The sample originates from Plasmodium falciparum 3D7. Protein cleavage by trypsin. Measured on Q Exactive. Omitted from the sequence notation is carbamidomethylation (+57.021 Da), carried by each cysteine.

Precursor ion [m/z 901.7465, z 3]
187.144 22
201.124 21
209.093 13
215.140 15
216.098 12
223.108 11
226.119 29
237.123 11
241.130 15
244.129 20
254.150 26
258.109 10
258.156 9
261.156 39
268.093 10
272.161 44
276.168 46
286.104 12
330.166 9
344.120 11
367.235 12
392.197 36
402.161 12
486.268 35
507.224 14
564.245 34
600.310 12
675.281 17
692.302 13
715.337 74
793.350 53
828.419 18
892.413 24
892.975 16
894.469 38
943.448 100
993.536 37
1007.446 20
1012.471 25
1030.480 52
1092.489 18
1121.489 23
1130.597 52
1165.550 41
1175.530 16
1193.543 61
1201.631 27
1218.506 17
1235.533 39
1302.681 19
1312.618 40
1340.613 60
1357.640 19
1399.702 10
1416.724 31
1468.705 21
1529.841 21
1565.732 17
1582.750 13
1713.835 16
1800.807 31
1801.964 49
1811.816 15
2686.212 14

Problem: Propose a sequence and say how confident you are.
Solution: TRLDNDLDSYFKNNDVTQGDMNK
Assignment confidence: very strong, 99%
Close rivals: none found

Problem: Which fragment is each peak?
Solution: 261.156 y2, 392.197 y3, 507.224 y4, 564.245 y5, 692.302 y6, 793.350 y7, 892.413 y8, 1007.446 y9, 1121.489 y10, 1235.533 y11, 258.156 b2, 486.268 b4, 600.310 b5, 715.337 b6, 828.419 b7, 943.448 b8, 1030.480 b9, 1193.543 b10, 1340.613 b11, 1468.705 b12, 1582.750 b13, 1811.816 b15, 244.129 y2-17, 675.281 y6-17, 1218.506 y11-17, 241.130 b2-17, 1012.471 b9-18, 1175.530 b10-18, 1565.732 b13-17, 1165.550 a10, 1312.618 a11, 201.124 internal-VT, 276.168 internal-FK, 344.120 internal-NND, 402.161 internal-TQGD